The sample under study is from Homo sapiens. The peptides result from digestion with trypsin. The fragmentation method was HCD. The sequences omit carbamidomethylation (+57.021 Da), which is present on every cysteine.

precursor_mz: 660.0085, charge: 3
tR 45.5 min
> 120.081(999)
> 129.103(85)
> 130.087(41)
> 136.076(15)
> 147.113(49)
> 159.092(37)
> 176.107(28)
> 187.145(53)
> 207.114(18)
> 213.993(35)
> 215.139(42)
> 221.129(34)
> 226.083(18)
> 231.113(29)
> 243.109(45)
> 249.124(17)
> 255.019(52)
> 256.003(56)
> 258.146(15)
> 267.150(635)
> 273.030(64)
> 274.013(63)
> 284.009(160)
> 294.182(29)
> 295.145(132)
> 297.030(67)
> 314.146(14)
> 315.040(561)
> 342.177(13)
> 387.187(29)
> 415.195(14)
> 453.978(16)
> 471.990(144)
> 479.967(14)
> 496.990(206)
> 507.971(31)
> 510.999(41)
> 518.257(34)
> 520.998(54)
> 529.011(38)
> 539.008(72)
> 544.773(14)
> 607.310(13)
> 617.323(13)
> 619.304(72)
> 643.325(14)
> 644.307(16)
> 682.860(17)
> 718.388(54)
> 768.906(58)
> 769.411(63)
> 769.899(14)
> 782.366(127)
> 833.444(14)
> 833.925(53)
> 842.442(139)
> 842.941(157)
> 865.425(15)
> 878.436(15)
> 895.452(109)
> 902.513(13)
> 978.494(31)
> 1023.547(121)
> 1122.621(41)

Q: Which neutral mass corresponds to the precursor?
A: 1977.004 Da, the result of (m/z minus 1.00728) times 3.

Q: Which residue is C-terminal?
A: K (lysine).

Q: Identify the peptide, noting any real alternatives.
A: {"FFFTANQVKIYTNQEK": "confident, 99%"}

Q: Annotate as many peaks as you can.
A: 120.081: imm. F, 267.150: a2, 842.941: y14++ isotope, 842.442: y14++, 295.145: b2, 782.366: y6, 1023.547: y8, 895.452: y7, 129.103: y1-H2O, 619.304: y5, 769.411: y13++ isotope, 768.906: y13++, 718.388: y12++, 833.925: y14-NH3++, 147.113: y1, 243.109: int(NQ), 1122.621: y9, 130.087: y1-NH3, 221.129: int(FT-CO), 518.257: y4, 231.113: int(FT-H2O), 387.187: y3-NH3, 682.860: y11++, 249.124: int(FT), 258.146: y2-H2O, 136.076: imm. Y, 314.146: int(ANQ), 415.195: int(TANQ), 342.177: int(NQV), 617.323: y10-NH3++

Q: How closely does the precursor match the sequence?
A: The calculated value is m/z 660.0071, and the resulting error is +2.0 ppm.

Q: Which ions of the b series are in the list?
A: b2.

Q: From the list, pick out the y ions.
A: y1, y4, y5, y6, y7, y8, y9, y11, y12, y13 and y14.

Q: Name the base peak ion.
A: Ion imm. F is the peak at m/z 120.081: the immonium ion of phenylalanine.